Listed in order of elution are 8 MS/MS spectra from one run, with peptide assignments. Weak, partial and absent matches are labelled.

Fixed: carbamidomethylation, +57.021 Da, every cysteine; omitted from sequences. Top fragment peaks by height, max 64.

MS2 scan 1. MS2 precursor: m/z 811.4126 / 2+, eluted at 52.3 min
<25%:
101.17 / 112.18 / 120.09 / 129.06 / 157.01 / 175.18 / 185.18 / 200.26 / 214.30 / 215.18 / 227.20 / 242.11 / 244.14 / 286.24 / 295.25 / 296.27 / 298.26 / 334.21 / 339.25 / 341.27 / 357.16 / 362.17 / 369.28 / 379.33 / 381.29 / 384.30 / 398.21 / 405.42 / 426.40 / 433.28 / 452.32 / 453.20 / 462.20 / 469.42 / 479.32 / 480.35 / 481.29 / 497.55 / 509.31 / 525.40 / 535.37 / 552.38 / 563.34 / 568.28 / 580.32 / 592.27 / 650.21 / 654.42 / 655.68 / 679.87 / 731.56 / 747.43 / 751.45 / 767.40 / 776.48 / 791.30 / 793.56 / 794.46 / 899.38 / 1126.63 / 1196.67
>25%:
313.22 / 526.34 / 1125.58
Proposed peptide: LAQLAPESTAYQSSR, 90%
Modified residues: none
Elemental formula: C69H112N20O25
Precursor error: -0.1 ppm
Matched intensity: 43%
Bond coverage: 6 of 14
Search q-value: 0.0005
Explained peaks:
175.18	y1
185.18	b2
244.14	y2-18
295.25	b3-18
313.22	b3
426.40	b4
469.42	a5
479.32	b5-18
563.34	y10^2+
793.56	b8-17
794.46	y7-18
899.38	y8
1125.58	y10
1126.63	y10 13C
1196.67	y11

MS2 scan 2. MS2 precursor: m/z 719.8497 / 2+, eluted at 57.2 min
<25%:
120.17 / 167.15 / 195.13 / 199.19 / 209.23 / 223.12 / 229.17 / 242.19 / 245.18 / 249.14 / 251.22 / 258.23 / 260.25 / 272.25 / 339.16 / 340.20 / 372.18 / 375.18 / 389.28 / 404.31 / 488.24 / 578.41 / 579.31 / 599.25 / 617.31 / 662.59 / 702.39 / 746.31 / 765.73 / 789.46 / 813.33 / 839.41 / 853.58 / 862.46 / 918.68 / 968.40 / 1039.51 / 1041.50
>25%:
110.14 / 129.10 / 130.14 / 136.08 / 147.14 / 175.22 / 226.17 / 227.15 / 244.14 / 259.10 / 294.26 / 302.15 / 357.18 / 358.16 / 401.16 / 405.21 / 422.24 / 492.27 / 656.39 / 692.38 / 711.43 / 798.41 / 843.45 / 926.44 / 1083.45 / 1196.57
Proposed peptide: DKLDEMEGVQFK, 99%
Modified residues: none
Elemental formula: C62H99N15O22S
Precursor error: +2.7 ppm
Matched intensity: 30%
Bond coverage: 7 of 11
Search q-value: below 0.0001
Explained peaks:
120.17	imm. F
129.10	y1-18
147.14	y1
226.17	b2-18
244.14	b2
294.26	y2
339.16	b3-18
357.18	b3
404.31	y3-18
405.21	y3-17
422.24	y3
578.41	y5
662.59	y11^2+
843.45	b7-18

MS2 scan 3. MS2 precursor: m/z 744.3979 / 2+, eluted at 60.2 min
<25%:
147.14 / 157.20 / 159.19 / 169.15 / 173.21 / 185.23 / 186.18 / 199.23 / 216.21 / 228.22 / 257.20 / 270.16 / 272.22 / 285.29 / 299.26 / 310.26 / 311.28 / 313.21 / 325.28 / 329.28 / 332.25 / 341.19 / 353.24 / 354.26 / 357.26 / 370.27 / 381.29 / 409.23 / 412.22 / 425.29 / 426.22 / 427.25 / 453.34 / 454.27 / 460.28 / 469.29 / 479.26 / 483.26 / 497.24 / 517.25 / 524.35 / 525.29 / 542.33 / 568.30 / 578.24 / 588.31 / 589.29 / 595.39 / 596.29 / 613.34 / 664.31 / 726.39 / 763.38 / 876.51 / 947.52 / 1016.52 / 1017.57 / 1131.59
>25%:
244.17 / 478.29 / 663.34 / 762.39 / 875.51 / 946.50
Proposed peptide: QINGADYLAPAVAGK, 90%
Modified residues: none
Elemental formula: C66H106N18O21
Precursor error: +2.2 ppm
Matched intensity: 29%
Bond coverage: 4 of 14
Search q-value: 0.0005
Explained peaks:
147.14	y1
257.20	y3-18
357.26	y4-17
524.35	y6-18
525.29	y6-17
542.33	y6
595.39	y7-18
596.29	y7-17
613.34	y7
726.39	y8
762.39	b7
763.38	b7 13C
875.51	b8
876.51	b8 13C
946.50	b9
947.52	b9 13C

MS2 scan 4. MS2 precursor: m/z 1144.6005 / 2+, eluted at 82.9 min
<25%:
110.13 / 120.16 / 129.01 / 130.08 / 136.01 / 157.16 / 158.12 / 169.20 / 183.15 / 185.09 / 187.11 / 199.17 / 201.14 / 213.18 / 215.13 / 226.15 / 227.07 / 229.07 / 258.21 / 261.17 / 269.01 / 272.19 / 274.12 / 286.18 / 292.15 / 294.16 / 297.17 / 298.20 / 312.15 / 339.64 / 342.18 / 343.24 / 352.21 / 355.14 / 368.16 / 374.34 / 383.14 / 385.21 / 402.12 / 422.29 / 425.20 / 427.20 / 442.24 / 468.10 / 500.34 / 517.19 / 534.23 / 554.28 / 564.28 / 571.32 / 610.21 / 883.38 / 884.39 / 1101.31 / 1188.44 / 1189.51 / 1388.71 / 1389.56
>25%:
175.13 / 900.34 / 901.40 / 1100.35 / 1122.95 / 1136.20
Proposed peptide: REVTLSVDAEPITVGVANFDR, 90%
Modified residues: none
Elemental formula: C99H162N28O34
Precursor error: +2.5 ppm
Matched intensity: 37%
Bond coverage: 5 of 20
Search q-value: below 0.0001
Explained peaks:
120.16	imm. F
129.01	a1
175.13	y1
258.21	a2
269.01	b2-17
286.18	b2
368.16	b3-17
385.21	b3
468.10	b4-18
534.23	y4-17
571.32	a5
883.38	b8-17
900.34	b8
1100.35	b10
1101.31	b10 13C
1188.44	y11
1388.71	y13

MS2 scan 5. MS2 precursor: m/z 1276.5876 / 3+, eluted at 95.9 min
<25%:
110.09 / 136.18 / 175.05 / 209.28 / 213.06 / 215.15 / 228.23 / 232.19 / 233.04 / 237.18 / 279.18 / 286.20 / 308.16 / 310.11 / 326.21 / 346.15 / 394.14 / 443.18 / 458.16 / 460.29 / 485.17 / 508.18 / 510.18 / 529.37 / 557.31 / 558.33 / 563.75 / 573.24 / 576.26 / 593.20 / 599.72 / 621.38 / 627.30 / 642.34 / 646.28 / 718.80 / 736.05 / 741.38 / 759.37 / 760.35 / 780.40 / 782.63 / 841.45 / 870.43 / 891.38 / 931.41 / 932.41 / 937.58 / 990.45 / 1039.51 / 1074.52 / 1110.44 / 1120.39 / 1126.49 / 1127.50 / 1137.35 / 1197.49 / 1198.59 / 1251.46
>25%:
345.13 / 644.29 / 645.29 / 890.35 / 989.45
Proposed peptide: YDDNLDYTHIGHDISCNLGSLNIAHVMDSPDIGR, 99%
Modified residues: only the fixed ones
Elemental formula: C162H247N47O57S2
Precursor error: +2.5 ppm
Matched intensity: 67%
Bond coverage: 15 of 33
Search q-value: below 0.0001
Explained peaks:
110.09	imm. H
175.05	y1
215.15	y2-17
232.19	y2
279.18	y5^2+ or b2
345.13	y3
394.14	b3
443.18	y4-17
460.29	y4
508.18	b4
557.31	y5
558.33	y5 13C
563.75	y10^2+
627.30	y6-17
644.29	y6
645.29	y6 13C
741.38	y7-18
759.37	y7
760.35	y7 13C
780.40	b13^2+
841.45	y16^2+ or y23^3+
890.35	y8
891.38	y8 13C
989.45	y9
990.45	y9 13C
1120.39	b9-17
1126.49	y10
1127.50	y10 13C
1137.35	b9
1197.49	y11
1198.59	y11 13C

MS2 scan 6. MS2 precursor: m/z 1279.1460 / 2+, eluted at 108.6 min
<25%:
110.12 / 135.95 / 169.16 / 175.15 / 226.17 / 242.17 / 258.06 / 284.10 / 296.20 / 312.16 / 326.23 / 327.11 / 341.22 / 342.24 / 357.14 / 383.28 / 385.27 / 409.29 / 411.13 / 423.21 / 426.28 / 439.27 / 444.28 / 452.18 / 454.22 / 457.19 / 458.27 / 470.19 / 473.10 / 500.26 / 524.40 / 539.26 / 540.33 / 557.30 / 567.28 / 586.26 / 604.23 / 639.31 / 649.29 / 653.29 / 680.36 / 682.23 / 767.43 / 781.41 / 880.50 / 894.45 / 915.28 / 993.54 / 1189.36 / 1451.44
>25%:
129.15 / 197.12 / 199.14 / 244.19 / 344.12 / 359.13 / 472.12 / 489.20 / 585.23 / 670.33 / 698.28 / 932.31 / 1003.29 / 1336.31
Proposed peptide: LLKDDLPVVIDFWAPWCGPCR, 99%
Modified residues: only the fixed ones
Elemental formula: C119H177N29O30S2
Precursor error: +4.6 ppm
Matched intensity: 48%
Bond coverage: 12 of 20
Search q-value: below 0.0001
Explained peaks:
175.15	y1
199.14	a2
452.18	b4-18
470.19	b4
472.12	y4-17
473.10	y4-17 13C
489.20	y4
557.30	a5
567.28	b5-18
585.23	b5
586.26	b5 13C
649.29	y5
670.33	a6
680.36	b6-18
698.28	b6
767.43	a7
894.45	b8
915.28	y7-17
932.31	y7
993.54	b9
1003.29	y8
1189.36	y9
1451.44	y11

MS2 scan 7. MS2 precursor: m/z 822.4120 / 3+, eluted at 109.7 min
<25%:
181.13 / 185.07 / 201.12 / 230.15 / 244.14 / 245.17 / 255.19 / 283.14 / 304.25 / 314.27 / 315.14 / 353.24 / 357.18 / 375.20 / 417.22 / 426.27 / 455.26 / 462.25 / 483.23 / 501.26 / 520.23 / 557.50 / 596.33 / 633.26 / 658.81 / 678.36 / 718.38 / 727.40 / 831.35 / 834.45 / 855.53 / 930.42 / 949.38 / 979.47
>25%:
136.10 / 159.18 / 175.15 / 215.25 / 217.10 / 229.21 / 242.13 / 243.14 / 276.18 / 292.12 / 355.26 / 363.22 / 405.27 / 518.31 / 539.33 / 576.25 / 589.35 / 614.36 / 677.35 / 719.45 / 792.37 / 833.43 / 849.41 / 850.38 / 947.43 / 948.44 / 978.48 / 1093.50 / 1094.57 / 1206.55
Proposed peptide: GGSVEALLGAIYQLDEGDTNVSTR, 99%
Modified residues: none
Elemental formula: C104H169N29O40
Precursor error: +2.4 ppm
Matched intensity: 47%
Bond coverage: 15 of 23
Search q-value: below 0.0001
Explained peaks:
136.10	imm. Y
175.15	y1
276.18	y2
283.14	b4-18
363.22	y3
462.25	y4
483.23	b6-18
501.26	b6
557.50	b12-18^2+
576.25	y5
596.33	b7-18
614.36	b7
658.81	y12-18^2+
677.35	y6
678.36	y6 13C
727.40	b8
792.37	y7
849.41	y8
850.38	y8 13C
855.53	b10
978.48	y9
979.47	y9 13C
1093.50	y10
1094.57	y10 13C
1206.55	y11

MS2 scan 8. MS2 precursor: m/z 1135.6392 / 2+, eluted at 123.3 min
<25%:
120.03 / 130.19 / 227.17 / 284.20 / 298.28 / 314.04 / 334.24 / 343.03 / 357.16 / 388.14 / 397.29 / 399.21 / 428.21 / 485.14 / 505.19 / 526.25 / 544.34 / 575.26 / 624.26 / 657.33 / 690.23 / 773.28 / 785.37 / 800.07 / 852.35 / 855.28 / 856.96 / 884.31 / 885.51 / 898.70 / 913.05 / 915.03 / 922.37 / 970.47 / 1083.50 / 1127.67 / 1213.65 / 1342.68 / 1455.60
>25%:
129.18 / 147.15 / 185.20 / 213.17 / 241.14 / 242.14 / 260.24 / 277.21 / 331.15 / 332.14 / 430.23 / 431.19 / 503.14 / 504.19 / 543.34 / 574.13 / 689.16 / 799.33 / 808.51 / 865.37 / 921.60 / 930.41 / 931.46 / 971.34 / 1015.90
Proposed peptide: SPLTFYLLYRVTSLLDGRR, 60% / another sequence or form, 40%
Explained peaks:
120.03	imm. F
185.20	b2
298.28	b3
331.15	y2
388.14	y3
399.21	b4
485.14	y4-18
503.14	y4
504.19	y4 13C
970.47	b17^2+

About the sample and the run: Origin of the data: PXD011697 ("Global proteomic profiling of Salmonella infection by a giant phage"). Sampled organism(s): Salmonella phage SPN3US. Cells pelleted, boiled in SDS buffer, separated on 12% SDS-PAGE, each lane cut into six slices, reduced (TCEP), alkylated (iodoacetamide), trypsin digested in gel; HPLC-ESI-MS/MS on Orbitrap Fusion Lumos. Sample details: material: cells; medium: M9CA medium with glucose. Protease for the digest: trypsin. The mass spectrometer used for acquisition was Orbitrap Fusion Lumos. Expect fragment mass errors of up to 0.5 m/z.